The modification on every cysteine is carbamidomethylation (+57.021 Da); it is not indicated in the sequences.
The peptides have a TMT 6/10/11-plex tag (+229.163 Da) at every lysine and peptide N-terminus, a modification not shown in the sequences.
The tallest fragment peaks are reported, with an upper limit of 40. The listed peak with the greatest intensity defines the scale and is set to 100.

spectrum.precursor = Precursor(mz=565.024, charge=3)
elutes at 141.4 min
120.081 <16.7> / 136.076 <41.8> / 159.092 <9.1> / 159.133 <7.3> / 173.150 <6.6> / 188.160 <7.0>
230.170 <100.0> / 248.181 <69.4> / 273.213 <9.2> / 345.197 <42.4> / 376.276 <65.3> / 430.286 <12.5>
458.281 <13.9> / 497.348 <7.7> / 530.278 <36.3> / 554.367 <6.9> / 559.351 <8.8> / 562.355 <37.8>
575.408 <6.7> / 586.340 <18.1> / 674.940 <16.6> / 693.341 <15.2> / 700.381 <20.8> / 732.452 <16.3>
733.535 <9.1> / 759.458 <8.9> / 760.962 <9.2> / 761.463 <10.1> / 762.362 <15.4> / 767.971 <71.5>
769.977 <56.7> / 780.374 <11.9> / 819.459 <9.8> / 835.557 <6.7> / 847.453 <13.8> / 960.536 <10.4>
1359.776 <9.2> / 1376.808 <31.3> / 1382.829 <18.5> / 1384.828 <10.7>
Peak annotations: 120.081 is imm F, 230.170 is intact tag, 345.197 is b1, 376.276 is y1, 430.286 is a2, 458.281 is b2, 497.348 is y4 2+, 554.367 is y5 2+, 559.351 is precursor-NH3 3+, 586.340 is b3, 674.940 is y7 2+, 700.381 is b4, 733.535 is y2, 819.459 is a5, 847.453 is b5, 960.536 is b6
Sequences that fit:
#1 DLQNFLKK | 99%
Monoisotopic mass: 1692.0543 Da
Bond coverage: 7 of 7
Taxon: Homo sapiens
Stretches of unproven order: none

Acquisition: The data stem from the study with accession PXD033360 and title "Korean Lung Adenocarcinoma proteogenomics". The sample under study is from Homo sapiens. The sample: material: lung tissue; clinical group: never-smoker lung adenocarcinoma without EGFR or ALK alteration; extract: tryptic peptides, high-pH reversed-phase fraction, global proteome; fraction: 2. Enzymatic digestion was performed using trypsin. Instrument: Q Exactive; fragmentation: HCD.